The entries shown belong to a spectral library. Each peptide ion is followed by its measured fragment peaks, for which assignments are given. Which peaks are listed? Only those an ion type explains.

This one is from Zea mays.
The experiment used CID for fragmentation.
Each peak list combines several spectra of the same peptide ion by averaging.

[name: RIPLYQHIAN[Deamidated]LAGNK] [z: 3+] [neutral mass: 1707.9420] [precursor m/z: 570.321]
m/z (Th)  INTENSITY Ion
318.170   0.10      y3
454.750   0.33      b7^2
469.751   0.12      y9^2
480.321   0.26      b4
502.288   0.21      y5
511.291   0.16      b8^2
604.323   0.40      b10^2
617.316   0.22      y6
643.384   0.41      b5
660.863   0.14      b11^2
688.352   0.55      y7
724.893   0.08      b13^2
743.447   0.19      a6
771.438   1.00      b6
801.435   0.40      y8
908.495   0.20      b7
938.492   0.22      y9
Chance of being right: 99%

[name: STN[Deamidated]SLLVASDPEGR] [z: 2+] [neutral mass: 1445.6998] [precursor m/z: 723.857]
m/z (Th)  INTENSITY Ion
391.139   0.05      b4
429.228   0.06      int N[Deamidated]SLL
458.229   0.31      y4
486.211   0.14      b5-H2O
504.222   0.11      b5
573.252   0.09      y5
589.312   0.12      a6
599.292   0.15      b6-H2O
617.306   0.18      b6
629.804   0.05      y12^2
660.285   0.36      y6
680.342   0.12      y13^2
698.364   0.15      b7-H2O
714.842   0.08      precursor-H2O^2
716.373   0.18      b7
731.321   1.00      y7
769.395   0.05      b8-H2O
787.411   0.05      b8
830.388   0.88      y8
943.473   0.41      y9
989.469   0.05      b10
1056.551  0.18      y10
1258.615  0.08      y12
Chance of being right: 99%

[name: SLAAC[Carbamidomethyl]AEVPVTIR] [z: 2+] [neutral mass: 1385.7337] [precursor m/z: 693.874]
m/z (Th)  INTENSITY Ion
201.120   0.06      b2
272.155   0.20      b3
315.198   0.03      a4
325.181   0.02      b4-H2O
343.192   0.14      b4
361.111   0.06      int C[Carbamidomethyl]AE
374.144   0.03      int AAC[Carbamidomethyl]A
389.244   0.07      y3
432.148   0.05      int AC[Carbamidomethyl]AE
460.180   0.05      int C[Carbamidomethyl]AEV
475.226   0.04      a5
485.210   0.05      b5-H2O
488.311   0.03      y4
503.220   0.09      b5
522.772   0.11      y9^2
546.264   0.03      a6
556.246   0.04      b6-H2O
558.289   0.05      y10^2
568.336   0.03      y5-NH3
574.257   0.09      b6
585.363   1.00      y5
593.807   0.06      y11^2
650.350   0.02      y12^2
675.303   0.04      a7
684.430   0.41      y6
684.858   0.04      precursor-H2O^2
685.289   0.08      b7-H2O
703.297   0.14      b7
774.372   0.03      a8
784.355   0.05      b8-H2O
802.364   0.11      b8
813.471   0.58      y7
866.495   0.03      y8-H2O
884.507   0.67      y8
1026.526  0.02      y9-H2O
1044.536  0.50      y9
1115.573  0.25      y10
1186.608  0.13      y11
Chance of being right: 99%

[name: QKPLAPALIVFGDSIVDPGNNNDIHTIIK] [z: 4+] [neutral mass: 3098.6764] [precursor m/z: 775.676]
m/z (Th)  INTENSITY Ion
410.251   0.37      b8^2
466.793   0.43      b9^2
474.320   0.14      y4
516.327   0.17      b10^2
521.301   0.19      b5-NH3
538.324   0.16      b5
611.380   0.17      y5
668.346   1.00      y12^2
689.394   0.19      b7-NH3
706.416   0.33      b7
725.858   0.29      y13^2
801.492   0.12      b8-H2O
802.476   0.37      b8-NH3
819.497   0.92      b8
831.935   0.14      y15^2
875.448   0.19      y16^2
915.556   0.32      b9-NH3
932.581   0.49      b9
932.960   0.17      y17^2
961.471   0.45      y18^2
1014.626  0.22      b10-NH3
1031.650  0.32      b10
1035.008  0.44      y19^2
1067.573  0.09      y9
1084.541  0.12      y20^2
1085.041  0.22      y20^2 isotope
1335.685  0.26      y12
Chance of being right: 99%

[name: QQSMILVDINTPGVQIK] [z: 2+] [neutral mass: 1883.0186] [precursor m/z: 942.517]
m/z (Th)  INTENSITY Ion
257.124   0.11      b2
458.165   0.21      b4-NH3
475.191   0.31      b4
571.250   0.50      b5-NH3
588.274   0.64      b5
589.286   0.13      b5 isotope
641.390   0.55      y6
683.346   0.12      b6-H2O
684.329   0.57      b6-NH3
701.358   0.21      b6
742.435   0.31      y7
783.396   0.19      b7-NH3
800.428   0.28      b7
856.478   0.62      y8
898.424   0.13      b8-NH3
933.499   1.00      precursor-H2O^2
969.567   0.31      y9
1084.591  0.78      y10
1085.580  0.32      y10 isotope
1183.654  0.59      y11
1296.737  0.20      y12
1297.740  0.26      y12 isotope
Chance of being right: 99%

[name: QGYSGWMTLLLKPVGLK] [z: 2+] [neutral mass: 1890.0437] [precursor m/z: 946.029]
m/z (Th)  INTENSITY Ion
349.145   0.03      b3
418.162   0.04      b4-H2O
476.175   0.04      b5-NH3
513.330   0.39      y5
641.424   0.23      y6
651.275   0.04      a6
662.244   0.07      b6-NH3
679.281   0.12      b6
754.510   0.27      y7
771.942   0.09      y14^2
793.283   0.08      b7-NH3
810.310   0.09      b7
867.588   0.24      y8
937.011   0.43      precursor-H2O^2
937.505   1.00      precursor-NH3^2
980.679   0.10      y9
1120.489  0.07      b10-NH3
1137.521  0.07      b10
1212.751  0.11      y11
1455.855  0.06      y13
Chance of being right: 99%